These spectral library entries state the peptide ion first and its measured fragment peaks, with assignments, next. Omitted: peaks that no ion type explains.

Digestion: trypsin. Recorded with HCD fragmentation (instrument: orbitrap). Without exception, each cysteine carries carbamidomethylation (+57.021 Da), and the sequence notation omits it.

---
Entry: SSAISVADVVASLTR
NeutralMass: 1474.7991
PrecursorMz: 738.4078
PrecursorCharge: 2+
peakList:
- [147.076, 3, "a2"]
- [157.061, 22, "b2-H2O"]
- [157.133, 17, "internal-AI-CO"]
- [159.076, 3, "internal-SA"]
- [159.113, 8, "internal-SV-CO"]
- [175.071, 7, "b2"]
- [175.119, 14, "y1"]
- [185.128, 7, "internal-AI"]
- [187.108, 8, "internal-SV"]
- [201.123, 8, "internal-IS"]
- [215.103, 3, "internal-DV"]
- [228.097, 82, "b3-H2O"]
- [246.107, 55, "b3"]
- [254.149, 6, "internal-SAI-H2O"]
- [258.145, 2, "internal-SVA"]
- [272.160, 3, "internal-SAI"]
- [276.165, 7, "y2"]
- [286.138, 4, "internal-VAD"]
- [331.196, 20, "a4"]
- [341.182, 3, "b4-H2O"]
- [359.192, 11, "b4"]
- [373.173, 3, "internal-SVAD"]
- [385.209, 2, "internal-VADV"]
- [389.248, 3, "y3"]
- [428.212, 3, "b5-H2O"]
- [446.225, 4, "b5"]
- [476.281, 15, "y4"]
- [527.281, 3, "b6-H2O"]
- [547.319, 17, "y5"]
- [646.386, 25, "y6"]
- [745.452, 29, "y7"]
- [860.480, 44, "y8"]
- [931.518, 84, "y9"]
- [1030.588, 38, "y10"]
- [1099.599, 2, "y11-H2O"]
- [1117.616, 100, "y11"]
- [1230.700, 12, "y12"]
Conf.: 99%

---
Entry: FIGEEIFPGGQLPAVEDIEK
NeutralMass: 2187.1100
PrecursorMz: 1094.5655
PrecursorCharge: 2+
peakList:
- [120.081, 6, "imm(F)"]
- [147.113, 3, "y1"]
- [187.071, 6, "internal-GE"]
- [233.165, 9, "a2"]
- [261.158, 11, "b2"]
- [300.157, 3, "internal-IGE"]
- [316.112, 11, "internal-GEE"]
- [318.181, 3, "b3"]
- [340.160, 3, "internal-PGGQ"]
- [390.200, 5, "internal-EIF"]
- [419.230, 3, "a4"]
- [429.199, 14, "internal-IGEE"]
- [447.223, 7, "b4"]
- [453.246, 6, "internal-PGGQL"]
- [504.269, 3, "y4"]
- [558.257, 4, "b5-H2O"]
- [576.266, 20, "b5"]
- [633.308, 6, "y5"]
- [661.356, 10, "a6"]
- [676.852, 8, "y13^2"]
- [689.350, 14, "b6"]
- [732.373, 4, "y6"]
- [750.383, 6, "y14^2"]
- [808.420, 6, "a7"]
- [836.417, 7, "b7"]
- [900.466, 32, "y8"]
- [964.471, 5, "y18^2"]
- [1013.555, 6, "y9"]
- [1198.627, 5, "y11"]
- [1255.644, 10, "y12"]
- [1334.692, 4, "y13-H2O"]
- [1352.705, 100, "y13"]
- [1499.773, 29, "y14"]
- [1612.846, 5, "y15"]
Conf.: 99%

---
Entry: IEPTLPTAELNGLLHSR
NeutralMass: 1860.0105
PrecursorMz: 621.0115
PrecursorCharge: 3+
peakList:
- [102.055, 18, "imm(E)"]
- [171.112, 36, "internal-GL"]
- [175.118, 5, "y1"]
- [181.096, 100, "internal-PT-H2O"]
- [199.107, 71, "internal-PT"]
- [211.143, 5, "internal-LP"]
- [215.138, 80, "a2"]
- [227.101, 5, "internal-EP"]
- [243.132, 42, "b2"]
- [262.150, 7, "y2"]
- [312.190, 7, "a3"]
- [512.289, 25, "y4"]
- [540.301, 5, "y15^3"]
- [654.356, 69, "y12^2"]
- [682.390, 23, "y6"]
- [796.438, 31, "y7"]
- [909.514, 18, "y8"]
- [1038.545, 19, "y9"]
- [1109.587, 16, "y10"]
- [1210.630, 9, "y11"]
- [1307.700, 46, "y12"]
Conf.: 99%

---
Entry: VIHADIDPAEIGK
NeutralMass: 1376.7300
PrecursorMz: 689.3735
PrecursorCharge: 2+
peakList:
- [102.055, 9, "imm(E)"]
- [110.071, 100, "imm(H)"]
- [129.102, 18, "y1-H2O"]
- [130.086, 9, "y1-NH3"]
- [147.113, 12, "y1"]
- [185.164, 11, "a2"]
- [186.124, 5, "y2-H2O"]
- [204.134, 18, "y2"]
- [209.103, 8, "internal-HA"]
- [298.141, 5, "internal-PAE"]
- [317.217, 9, "y3"]
- [350.219, 17, "b3"]
- [446.261, 3, "y4"]
- [536.285, 6, "b5"]
- [583.297, 15, "y11^2"]
- [614.349, 20, "y6"]
- [680.374, 5, "prec-H2O^2"]
- [764.392, 7, "b7"]
- [1028.528, 3, "y10"]
- [1029.535, 3, "y10+i"]
Conf.: 99%